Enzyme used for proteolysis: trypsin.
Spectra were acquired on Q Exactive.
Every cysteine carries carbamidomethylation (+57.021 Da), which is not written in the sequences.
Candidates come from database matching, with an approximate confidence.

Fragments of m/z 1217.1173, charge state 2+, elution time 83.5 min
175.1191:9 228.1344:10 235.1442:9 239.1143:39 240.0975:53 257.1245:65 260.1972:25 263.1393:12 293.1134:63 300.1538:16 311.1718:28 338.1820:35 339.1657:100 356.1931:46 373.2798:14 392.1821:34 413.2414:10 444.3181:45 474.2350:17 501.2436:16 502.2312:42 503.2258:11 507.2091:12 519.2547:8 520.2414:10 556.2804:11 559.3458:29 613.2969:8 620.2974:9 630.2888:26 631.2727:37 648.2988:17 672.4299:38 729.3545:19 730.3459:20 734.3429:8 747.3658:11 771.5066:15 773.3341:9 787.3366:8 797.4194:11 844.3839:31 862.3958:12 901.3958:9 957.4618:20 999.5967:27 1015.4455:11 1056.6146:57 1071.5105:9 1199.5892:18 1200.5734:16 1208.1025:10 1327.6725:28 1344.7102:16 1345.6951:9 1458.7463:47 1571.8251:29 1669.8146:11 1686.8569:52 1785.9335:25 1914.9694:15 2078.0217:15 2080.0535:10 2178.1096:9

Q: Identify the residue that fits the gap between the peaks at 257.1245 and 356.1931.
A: The two peaks differ by 99.0686; this matches valine (V), residue mass 99.0684.

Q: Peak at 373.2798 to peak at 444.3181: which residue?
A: The two peaks differ by 71.0383; this matches alanine (A), residue mass 71.0371.

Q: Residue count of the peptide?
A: The peptide has 21 residues.

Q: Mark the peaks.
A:
260.20: y2+
373.28: y3+
444.32: y4+
559.35: y5+
672.43: y6+
999.60: y9+
1056.61: y10+
1344.71: y12+
1458.75: y13+
1571.83: y14+
1686.86: y15+
1785.93: y16+
1914.97: y17+
2078.02: y18+
257.12: b2+
356.19: b3+
519.25: b4+
648.30: b5+
747.37: b6+
862.40: b7+
1327.67: y12-NH3+
239.11: b2-H2O+
240.10: b2-NH3+
338.18: b3-H2O+
339.17: b3-NH3+
501.24: b4-H2O+
502.23: b4-NH3+
630.29: b5-H2O+
631.27: b5-NH3+
729.35: b6-H2O+
730.35: b6-NH3+
844.38: b7-H2O+
957.46: b8-H2O+
1071.51: b9-H2O+
1208.10: precursor-H2O++
228.13: QV internal
235.14: VY-CO internal
263.14: VY internal
293.11: YE internal
300.15: LDA internal
392.18: VYE internal
413.24: LDAL internal
507.21: YEVD internal
520.24: QVYE internal
556.28: PMVLD internal

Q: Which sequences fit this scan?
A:
1. QQVYEVDLNQCGPMVLDALIK (confident, 99%)

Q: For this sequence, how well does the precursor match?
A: Compared with the calculated m/z (1217.1113), the error amounts to +5.0 ppm.